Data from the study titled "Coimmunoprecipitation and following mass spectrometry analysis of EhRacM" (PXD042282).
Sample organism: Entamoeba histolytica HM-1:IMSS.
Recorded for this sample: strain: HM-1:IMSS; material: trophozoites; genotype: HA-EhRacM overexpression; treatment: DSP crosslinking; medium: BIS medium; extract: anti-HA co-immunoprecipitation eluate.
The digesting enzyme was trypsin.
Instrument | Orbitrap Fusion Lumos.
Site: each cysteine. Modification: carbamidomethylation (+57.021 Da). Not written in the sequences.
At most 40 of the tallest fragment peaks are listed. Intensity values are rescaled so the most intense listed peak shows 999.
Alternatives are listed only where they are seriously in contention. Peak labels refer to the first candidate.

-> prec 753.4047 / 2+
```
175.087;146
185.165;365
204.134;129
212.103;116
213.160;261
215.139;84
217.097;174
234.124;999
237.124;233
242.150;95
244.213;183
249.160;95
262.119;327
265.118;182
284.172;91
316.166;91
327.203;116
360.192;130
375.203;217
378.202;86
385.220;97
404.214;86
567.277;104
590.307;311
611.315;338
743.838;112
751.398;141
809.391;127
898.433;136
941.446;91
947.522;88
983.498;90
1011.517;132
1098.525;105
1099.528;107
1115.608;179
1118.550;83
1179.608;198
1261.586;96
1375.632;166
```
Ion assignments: 185.165 is a_2, 204.134 is y_2, 213.160 is b_2, 327.203 is b_3, 404.214 is y_4, 567.277 is y_5, 590.307 is y_11^2+, 751.398 is y_7, 898.433 is y_8, 947.522 is y_9-64, 1011.517 is y_9, 1115.608 is y_11-64, 1179.608 is y_11
Ranking:
* IVNPALM[+15.9949]ALYAEGK | 0.99
Calculated mass: 1504.7960 Da; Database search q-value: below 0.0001; Neutral mass: 1504.795 Da; Residues the ladder does not order: I1-V2, P4-A5, A8-L9, A11-E12, G13-K14